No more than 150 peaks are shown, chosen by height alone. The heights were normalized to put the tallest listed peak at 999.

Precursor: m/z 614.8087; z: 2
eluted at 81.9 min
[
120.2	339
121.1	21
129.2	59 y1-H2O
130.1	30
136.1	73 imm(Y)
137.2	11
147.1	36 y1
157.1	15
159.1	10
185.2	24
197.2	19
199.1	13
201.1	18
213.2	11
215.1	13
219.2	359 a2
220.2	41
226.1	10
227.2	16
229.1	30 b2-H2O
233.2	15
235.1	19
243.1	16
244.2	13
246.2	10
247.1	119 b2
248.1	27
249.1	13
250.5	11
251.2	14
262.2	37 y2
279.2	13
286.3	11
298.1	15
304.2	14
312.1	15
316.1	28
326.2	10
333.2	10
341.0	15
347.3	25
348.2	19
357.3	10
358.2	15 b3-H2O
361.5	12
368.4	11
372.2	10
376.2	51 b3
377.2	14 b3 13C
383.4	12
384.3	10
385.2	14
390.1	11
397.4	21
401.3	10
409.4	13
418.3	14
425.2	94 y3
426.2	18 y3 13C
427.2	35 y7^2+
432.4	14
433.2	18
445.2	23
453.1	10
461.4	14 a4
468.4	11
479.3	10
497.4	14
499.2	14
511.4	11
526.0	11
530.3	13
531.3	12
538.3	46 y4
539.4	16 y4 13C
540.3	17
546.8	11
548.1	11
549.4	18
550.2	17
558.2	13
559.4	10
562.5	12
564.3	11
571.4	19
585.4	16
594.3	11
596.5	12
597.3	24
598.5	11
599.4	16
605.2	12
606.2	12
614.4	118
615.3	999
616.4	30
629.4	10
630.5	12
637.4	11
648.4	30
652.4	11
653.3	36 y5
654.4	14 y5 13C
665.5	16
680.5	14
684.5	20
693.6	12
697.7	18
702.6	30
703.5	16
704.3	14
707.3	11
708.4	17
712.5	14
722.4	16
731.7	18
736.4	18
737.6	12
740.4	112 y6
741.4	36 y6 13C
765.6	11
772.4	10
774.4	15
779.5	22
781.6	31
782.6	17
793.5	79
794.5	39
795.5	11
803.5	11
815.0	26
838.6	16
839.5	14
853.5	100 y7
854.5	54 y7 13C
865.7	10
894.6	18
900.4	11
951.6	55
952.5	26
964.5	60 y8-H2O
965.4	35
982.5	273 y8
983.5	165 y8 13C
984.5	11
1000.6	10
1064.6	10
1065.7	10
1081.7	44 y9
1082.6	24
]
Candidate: FVELSDLYDK
Chance of being right: 99%
Formula: C57H85N11O19; Precursor mass error: +0.4 ppm; Explained intensity: 36%; Bond coverage: 9 of 9; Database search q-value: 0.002; Observed mass: 1227.603 Da; Peptide ends: one end was not made by the enzyme

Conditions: Protease used: trypsin. Measured on Orbitrap Fusion (HCD). Low-resolution MS/MS; allow 0.5 m/z on fragment masses.